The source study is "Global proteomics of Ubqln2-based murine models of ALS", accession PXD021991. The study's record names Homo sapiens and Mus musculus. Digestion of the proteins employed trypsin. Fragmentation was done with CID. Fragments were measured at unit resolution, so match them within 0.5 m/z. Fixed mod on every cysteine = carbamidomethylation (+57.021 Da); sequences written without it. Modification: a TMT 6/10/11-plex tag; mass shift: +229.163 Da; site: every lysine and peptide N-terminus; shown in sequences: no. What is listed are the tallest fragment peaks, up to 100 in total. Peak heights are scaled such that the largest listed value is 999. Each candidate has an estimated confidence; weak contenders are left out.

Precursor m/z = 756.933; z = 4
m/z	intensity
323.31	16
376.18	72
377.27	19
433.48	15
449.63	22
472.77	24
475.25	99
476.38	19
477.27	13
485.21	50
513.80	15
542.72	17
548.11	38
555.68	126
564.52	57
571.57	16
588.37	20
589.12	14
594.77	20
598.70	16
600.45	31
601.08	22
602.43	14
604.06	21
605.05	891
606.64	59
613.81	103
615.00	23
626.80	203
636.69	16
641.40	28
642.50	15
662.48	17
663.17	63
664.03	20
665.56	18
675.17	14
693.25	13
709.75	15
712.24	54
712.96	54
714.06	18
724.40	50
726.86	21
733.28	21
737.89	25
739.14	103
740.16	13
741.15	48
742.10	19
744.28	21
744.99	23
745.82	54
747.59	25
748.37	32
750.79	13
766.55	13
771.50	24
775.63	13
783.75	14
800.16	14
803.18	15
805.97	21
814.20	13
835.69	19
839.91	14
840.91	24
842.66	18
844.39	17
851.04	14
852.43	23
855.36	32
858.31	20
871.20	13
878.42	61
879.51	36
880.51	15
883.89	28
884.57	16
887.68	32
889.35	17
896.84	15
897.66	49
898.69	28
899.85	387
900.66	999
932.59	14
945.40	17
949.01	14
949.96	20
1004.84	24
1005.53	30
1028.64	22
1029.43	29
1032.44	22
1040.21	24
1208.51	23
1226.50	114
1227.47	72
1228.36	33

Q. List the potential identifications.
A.
1. GAAAAAAGQAGTVPPGAPGAPPLPGMAIVK	99%

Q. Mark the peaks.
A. 376.18 is y1, 377.27 is y1 13C, 475.25 is y2, 476.38 is y2 13C, 613.81 is b13++, 626.80 is y10++, 641.40 is y4-H2O, 642.50 is y4-H2O 13C, 739.14 is y13++ or b16++, 899.85 is y17++, 1028.64 is y20++, 1208.51 is b13-H2O, 1226.50 is b13, 1227.47 is b13 13C

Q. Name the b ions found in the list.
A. b13.